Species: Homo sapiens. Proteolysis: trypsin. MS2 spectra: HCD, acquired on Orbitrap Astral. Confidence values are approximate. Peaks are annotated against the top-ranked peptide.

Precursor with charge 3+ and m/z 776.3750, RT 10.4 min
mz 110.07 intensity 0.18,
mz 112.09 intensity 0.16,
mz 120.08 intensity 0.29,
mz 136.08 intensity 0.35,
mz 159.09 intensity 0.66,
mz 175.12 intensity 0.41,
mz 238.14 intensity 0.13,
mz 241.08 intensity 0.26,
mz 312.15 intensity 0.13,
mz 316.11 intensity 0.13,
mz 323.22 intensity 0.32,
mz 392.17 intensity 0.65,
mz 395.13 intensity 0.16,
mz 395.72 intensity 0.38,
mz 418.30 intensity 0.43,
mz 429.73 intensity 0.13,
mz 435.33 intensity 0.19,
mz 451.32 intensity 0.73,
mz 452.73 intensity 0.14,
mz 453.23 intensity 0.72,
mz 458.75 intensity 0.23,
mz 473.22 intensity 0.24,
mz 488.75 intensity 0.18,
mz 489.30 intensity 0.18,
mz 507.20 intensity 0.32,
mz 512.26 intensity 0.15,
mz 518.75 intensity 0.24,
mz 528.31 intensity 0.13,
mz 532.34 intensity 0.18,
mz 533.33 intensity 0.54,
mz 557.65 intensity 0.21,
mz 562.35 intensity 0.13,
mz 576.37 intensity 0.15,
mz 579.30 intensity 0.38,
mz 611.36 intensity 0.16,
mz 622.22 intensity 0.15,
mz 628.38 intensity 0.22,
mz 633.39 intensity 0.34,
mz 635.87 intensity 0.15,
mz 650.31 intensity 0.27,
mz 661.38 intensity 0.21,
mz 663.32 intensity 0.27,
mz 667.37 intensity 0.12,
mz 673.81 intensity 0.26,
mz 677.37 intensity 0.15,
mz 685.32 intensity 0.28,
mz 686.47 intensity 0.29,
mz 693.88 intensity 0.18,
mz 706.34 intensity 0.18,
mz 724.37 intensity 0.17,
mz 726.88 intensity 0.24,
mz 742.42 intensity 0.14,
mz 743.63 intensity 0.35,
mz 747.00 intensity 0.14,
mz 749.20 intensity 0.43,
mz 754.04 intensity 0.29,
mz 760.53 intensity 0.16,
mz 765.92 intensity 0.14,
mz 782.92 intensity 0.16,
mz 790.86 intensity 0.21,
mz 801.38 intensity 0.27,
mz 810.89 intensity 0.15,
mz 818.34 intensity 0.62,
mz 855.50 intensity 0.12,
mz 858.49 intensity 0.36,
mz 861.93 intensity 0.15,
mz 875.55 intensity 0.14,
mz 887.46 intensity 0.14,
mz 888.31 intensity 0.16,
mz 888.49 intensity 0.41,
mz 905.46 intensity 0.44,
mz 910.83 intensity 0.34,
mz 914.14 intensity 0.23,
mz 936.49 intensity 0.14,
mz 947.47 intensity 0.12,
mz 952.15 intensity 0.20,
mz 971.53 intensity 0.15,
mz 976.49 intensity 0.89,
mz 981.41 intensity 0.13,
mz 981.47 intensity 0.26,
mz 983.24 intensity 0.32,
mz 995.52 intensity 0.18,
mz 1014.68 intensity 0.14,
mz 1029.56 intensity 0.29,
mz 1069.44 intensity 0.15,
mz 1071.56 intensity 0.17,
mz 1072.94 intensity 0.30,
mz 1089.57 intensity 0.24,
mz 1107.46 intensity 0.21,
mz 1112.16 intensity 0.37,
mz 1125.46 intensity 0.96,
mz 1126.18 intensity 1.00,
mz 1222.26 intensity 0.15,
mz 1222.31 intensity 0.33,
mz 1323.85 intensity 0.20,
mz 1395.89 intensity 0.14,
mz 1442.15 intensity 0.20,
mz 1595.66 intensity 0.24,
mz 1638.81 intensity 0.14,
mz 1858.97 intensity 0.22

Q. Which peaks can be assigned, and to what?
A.
  175.12 y_1
  392.17 y_3
  507.20 y_4
  622.22 y_5
  818.34 y_7
  981.41 y_8
  1125.46 y_10
  418.30 b_1
  533.33 b_2
  661.38 b_3
  905.46 b_5
  976.49 b_6
  1089.57 b_7
  1107.46 y_10-18
  887.46 b_5-18
  1071.56 b_7-18
  633.39 a_3
  312.15 int PVD
  316.11 int EDA
  112.09 imm. R-17
  136.08 imm. Y

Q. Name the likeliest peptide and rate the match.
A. (tmtpro)-LDQEDALLGSYPVDDGC(cam)R [very strong, 99%]

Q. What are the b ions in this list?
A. b1, b2, b3, b5, b6 and b7.

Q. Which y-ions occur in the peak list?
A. y1, y3, y4, y5, y7, y8 and y10.

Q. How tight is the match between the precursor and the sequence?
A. m/z (calc) = 776.3763; error = -1.7 ppm.

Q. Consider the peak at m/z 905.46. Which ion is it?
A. Peak at m/z 905.46, assigned b_5: the first 5 residues (LDQED), charge 1+.